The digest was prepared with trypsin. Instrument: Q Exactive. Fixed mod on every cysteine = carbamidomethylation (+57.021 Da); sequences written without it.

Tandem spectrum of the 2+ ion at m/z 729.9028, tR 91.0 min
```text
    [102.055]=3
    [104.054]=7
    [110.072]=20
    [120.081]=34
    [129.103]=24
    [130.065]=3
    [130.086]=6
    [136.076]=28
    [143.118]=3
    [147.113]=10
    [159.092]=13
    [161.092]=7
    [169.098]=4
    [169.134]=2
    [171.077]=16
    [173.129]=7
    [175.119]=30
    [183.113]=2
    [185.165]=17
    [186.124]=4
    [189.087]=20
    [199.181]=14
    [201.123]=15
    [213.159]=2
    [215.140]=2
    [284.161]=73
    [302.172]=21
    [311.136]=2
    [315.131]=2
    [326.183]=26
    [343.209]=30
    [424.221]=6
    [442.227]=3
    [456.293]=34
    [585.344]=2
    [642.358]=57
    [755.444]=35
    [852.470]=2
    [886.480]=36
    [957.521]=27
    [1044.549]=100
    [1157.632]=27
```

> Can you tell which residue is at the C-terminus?
Arginine [R].

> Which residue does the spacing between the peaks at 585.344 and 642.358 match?
Gap: 57.014 | Match: glycine (G) | Residue mass: 57.021

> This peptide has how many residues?
14 residues long.

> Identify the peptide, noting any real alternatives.
TSLISAMLGELPAR
Certainty: near certain, 99%
Other contenders: nothing close

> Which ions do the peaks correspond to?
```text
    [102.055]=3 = Imm-E
    [104.054]=7 = Imm-M
    [110.072]=20 = ?
    [120.081]=34 = ?
    [129.103]=24 = ?
    [130.065]=3 = ?
    [130.086]=6 = ?
    [136.076]=28 = ?
    [143.118]=3 = ?
    [147.113]=10 = ?
    [159.092]=13 = ?
    [161.092]=7 = a2+
    [169.098]=4 = int(PA)
    [169.134]=2 = ?
    [171.077]=16 = b2-H2O+
    [173.129]=7 = int(SL-CO)
    [175.119]=30 = y1+
    [183.113]=2 = int(SL-H2O)
    [185.165]=17 = ?
    [186.124]=4 = ?
    [189.087]=20 = b2+
    [199.181]=14 = ?
    [201.123]=15 = int(SL)
    [213.159]=2 = ?
    [215.140]=2 = ?
    [284.161]=73 = b3-H2O+
    [302.172]=21 = b3+
    [311.136]=2 = ?
    [315.131]=2 = ?
    [326.183]=26 = y3-NH3+
    [343.209]=30 = y3+
    [424.221]=6 = ?
    [442.227]=3 = ?
    [456.293]=34 = y4+
    [585.344]=2 = y5+
    [642.358]=57 = y6+
    [755.444]=35 = y7+
    [852.470]=2 = ?
    [886.480]=36 = y8+
    [957.521]=27 = y9+
    [1044.549]=100 = y10+
    [1157.632]=27 = y11+
```

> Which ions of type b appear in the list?
b2 and b3.

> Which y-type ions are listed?
y1, y3, y4, y5, y6, y7, y8, y9, y10 and y11.